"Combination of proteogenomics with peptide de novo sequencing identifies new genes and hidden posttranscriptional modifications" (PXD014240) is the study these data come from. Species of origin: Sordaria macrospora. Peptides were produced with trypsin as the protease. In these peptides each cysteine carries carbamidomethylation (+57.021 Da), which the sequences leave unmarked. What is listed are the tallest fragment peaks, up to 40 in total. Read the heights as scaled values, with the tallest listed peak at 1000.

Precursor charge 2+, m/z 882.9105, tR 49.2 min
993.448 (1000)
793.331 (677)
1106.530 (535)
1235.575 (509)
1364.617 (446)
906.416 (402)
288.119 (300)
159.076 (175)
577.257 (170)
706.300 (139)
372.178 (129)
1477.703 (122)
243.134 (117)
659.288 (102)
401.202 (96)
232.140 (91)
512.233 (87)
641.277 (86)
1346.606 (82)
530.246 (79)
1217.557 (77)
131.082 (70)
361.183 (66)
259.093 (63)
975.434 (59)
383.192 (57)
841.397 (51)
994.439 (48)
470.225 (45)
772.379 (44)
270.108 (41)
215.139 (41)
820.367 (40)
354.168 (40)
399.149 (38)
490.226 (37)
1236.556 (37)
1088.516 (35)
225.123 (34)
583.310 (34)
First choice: SAELEELSLSESEEGR, 0.99
Modified residues: none; Chemical formula: C71H117N19O33; Protein: Uncharacterized protein (SMACR_08291, A0A8S8ZN38); Taxon: Sordaria macrospora; Order taken from the database: S1-A2, G15-R16
Fragment ions:
mz,ion
131.082,a2
159.076,b2
215.139,int EL-CO
225.123,int EL-H2O
232.140,y2
243.134,int EL
259.093,int EE
270.108,b3-H2O
288.119,b3
354.168,int ELE-H2O
361.183,y3
372.178,int ELE
383.192,b4-H2O
401.202,b4
490.226,y4
512.233,b5-H2O
530.246,b5
577.257,y5
641.277,b6-H2O
659.288,b6
706.300,y6
772.379,b7
793.331,y7
841.397,b8-H2O
906.416,y8
975.434,y9-H2O
993.448,y9
1088.516,y10-H2O
1106.530,y10
1217.557,y11-H2O
1235.575,y11
1346.606,y12-H2O
1364.617,y12
1477.703,y13